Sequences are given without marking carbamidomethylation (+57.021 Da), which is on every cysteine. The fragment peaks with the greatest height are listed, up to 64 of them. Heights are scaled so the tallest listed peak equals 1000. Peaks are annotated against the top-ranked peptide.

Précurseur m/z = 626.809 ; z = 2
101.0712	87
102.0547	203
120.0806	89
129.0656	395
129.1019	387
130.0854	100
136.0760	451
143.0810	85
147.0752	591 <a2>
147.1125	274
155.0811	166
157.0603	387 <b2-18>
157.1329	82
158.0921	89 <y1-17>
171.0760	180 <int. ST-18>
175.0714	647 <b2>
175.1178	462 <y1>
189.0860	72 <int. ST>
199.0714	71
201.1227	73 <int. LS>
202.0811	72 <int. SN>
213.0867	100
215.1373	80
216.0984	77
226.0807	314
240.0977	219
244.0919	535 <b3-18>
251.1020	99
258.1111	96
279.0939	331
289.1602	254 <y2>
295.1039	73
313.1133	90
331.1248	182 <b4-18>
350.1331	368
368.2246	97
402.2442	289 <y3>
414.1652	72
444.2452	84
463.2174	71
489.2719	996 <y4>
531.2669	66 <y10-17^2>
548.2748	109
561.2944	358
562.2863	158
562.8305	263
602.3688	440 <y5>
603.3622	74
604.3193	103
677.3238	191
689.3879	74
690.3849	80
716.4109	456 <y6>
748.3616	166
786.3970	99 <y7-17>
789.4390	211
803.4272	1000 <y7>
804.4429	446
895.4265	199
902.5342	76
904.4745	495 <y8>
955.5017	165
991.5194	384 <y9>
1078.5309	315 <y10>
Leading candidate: SSSSTSNLSLNR
Certainty: near certain, 99%
Competing matches: n/a
Mods: none; Molecular formula: C48H85N17O22; Theoretical neutral mass: 1251.6055 Da; Explained intensity: 53%; Cleavages seen: 10 of 11; Protein match: Regulator of calcineurin 2 (RCN2, Q12044); Protein's organism: Saccharomyces cerevisiae

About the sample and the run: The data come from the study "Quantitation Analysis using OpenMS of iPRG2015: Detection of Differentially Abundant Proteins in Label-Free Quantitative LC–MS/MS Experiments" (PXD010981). Sample source (organism): Saccharomyces cerevisiae. Sample conditions: strain: S288c (ATCC 204508); material: tryptic digest of whole cells with spiked-in protein digests; spike-in mixture: sample 1. Protein cleavage by trypsin. Spectra from Q Exactive, fragmentation method HCD.